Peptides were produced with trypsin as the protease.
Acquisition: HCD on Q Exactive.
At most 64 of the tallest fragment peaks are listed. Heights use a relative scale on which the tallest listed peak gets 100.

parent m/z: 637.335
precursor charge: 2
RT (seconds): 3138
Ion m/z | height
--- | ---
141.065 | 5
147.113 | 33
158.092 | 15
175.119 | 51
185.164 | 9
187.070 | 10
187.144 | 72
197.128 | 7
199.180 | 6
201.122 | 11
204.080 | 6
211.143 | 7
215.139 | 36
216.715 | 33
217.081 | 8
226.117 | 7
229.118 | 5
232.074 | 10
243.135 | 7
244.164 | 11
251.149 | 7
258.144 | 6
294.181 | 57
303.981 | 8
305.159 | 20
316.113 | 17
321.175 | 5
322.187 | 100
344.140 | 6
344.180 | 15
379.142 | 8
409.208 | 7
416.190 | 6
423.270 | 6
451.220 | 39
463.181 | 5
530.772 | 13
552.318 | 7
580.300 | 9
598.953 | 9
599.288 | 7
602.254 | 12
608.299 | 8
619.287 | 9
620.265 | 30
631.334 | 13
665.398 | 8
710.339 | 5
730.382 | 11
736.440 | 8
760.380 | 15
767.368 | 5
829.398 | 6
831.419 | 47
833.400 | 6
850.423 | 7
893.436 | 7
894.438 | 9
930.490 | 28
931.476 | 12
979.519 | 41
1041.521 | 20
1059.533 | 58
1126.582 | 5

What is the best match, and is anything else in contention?
TIEVAEEEVVR (99%)

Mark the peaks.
{"y1-NH3": 158.092, "y1": 175.119, "a2": 187.144, "b2-H2O": 197.128, "b2": 215.139, "b3": 344.180, "y5": 631.334, "y6": 760.380, "y7": 831.419, "y8": 930.490, "y9-H2O": 1041.521, "y9": 1059.533}

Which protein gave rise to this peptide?
Metadherin (MTDH, A0A3Q1MQI0), residues 133 to 143.

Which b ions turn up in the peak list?
b2 and b3.